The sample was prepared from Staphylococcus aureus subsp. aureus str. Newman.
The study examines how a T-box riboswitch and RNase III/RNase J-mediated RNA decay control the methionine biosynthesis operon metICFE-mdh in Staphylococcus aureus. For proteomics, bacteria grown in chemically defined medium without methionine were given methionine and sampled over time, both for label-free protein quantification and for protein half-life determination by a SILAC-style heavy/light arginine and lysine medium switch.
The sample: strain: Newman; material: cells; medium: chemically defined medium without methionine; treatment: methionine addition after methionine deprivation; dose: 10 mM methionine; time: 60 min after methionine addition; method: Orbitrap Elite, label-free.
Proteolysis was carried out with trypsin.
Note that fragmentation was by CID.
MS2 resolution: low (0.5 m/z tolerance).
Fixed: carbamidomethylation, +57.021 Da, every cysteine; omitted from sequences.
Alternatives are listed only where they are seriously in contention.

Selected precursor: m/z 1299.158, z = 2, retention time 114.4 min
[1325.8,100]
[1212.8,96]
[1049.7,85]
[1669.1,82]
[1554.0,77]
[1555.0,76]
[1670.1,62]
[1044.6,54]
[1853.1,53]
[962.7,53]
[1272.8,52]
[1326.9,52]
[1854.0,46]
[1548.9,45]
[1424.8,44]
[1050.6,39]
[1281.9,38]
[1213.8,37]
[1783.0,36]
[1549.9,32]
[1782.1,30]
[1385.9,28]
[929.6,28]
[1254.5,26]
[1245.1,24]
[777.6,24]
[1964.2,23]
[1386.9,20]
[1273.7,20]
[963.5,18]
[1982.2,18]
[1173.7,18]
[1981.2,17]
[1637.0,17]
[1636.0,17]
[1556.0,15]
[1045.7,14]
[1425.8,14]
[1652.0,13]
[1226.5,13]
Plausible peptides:
1. KCQSLQAIDEVLYSGQTGMLSLR | 99%
Mods: only the fixed ones
Chemical formula: C110H185N31O37S2
Theoretical neutral mass: 2596.2989 Da
Intensity explained: 93%
Cleavages seen: 11 of 22
Protein match: homocysteine desulfhydrase (NWMN_0351, A0A0H3KEB2)
Location: 260-282
Residues the ladder does not order: K1-L5, G15-Q16, T17-R23
Fragment annotation: 777.6: y7, 929.6: b8, 962.7: y9, 963.5: y9 iso1, 1044.6: b9, 1045.7: b9 iso1, 1049.7: y10, 1050.6: y10 iso1, 1173.7: b10, 1212.8: y11, 1213.8: y11 iso1, 1226.5: y22-18^2+, 1272.8: b11, 1273.7: b11 iso1, 1325.8: y12, 1326.9: y12 iso1, 1385.9: b12, 1386.9: b12 iso1, 1424.8: y13, 1425.8: y13 iso1, 1548.9: b13, 1549.9: b13 iso1, 1554.0: y14, 1555.0: y14 iso1, 1636.0: b14, 1637.0: b14 iso1, 1652.0: y15-17, 1669.1: y15, 1670.1: y15 iso1, 1782.1: y16, 1783.0: y16 iso1, 1853.1: y17, 1854.0: y17 iso1, 1964.2: y18-17, 1981.2: y18, 1982.2: y18 iso1